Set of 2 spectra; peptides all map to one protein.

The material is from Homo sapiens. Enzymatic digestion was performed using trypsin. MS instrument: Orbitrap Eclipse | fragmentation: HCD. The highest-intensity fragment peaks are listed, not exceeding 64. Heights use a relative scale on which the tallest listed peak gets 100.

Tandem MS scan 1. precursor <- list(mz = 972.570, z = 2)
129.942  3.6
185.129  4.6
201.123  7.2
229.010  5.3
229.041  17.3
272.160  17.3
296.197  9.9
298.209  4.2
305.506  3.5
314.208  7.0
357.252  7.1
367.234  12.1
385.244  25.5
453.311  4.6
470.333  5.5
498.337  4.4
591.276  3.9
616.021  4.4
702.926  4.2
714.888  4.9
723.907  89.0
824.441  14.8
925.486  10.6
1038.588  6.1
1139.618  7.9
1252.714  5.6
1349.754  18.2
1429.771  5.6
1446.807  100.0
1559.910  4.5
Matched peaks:
  824.441 y8
  925.486 y9 +T
  1139.618 y11 +TL
  1252.714 y12 +L
  1349.754 y13 +P
  1446.807 y14 +P
  723.907 y14^2
  1559.910 y15 +L
  201.123 b2 +LS
  314.208 b3 +L
  385.244 b4 +A
  1429.771 y14-NH3
  296.197 b3-H2O
  367.234 b4-H2O
  357.252 a4
  185.129 internal LA
  272.160 internal SLA
Possible peptides:
1. LSLALPPLTLTPFPGPGPR, 99%

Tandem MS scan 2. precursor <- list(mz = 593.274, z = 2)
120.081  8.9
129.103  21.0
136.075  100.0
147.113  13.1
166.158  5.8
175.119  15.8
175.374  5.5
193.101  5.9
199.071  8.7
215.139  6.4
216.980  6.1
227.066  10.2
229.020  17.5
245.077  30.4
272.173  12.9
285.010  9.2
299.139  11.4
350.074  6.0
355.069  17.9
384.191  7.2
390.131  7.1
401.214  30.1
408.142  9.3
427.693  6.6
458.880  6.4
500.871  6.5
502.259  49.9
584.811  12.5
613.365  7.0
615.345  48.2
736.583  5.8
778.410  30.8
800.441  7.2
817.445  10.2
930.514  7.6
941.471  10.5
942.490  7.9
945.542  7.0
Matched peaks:
  175.119 y1 +R
  401.214 y3 +PE
  502.259 y4 +T
  615.345 y5 +L
  778.410 y6 +Y
  941.471 y7 +Y
  245.077 b2 +ED
  408.142 b3 +Y
  384.191 y3-NH3
  227.066 b2-H2O
  390.131 b3-H2O
  215.139 internal LT
  136.075 immonium Y
Possible peptides:
1. EDYYLTPER, 99%

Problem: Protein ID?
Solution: Serine/threonine-protein kinase LMTK3 (LMTK3, Q96Q04).

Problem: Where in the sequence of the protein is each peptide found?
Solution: EDYYLTPER (294-302), LSLALPPLTLTPFPGPGPR (1231-1249).

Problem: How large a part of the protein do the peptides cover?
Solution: 28/1460 residues (2%).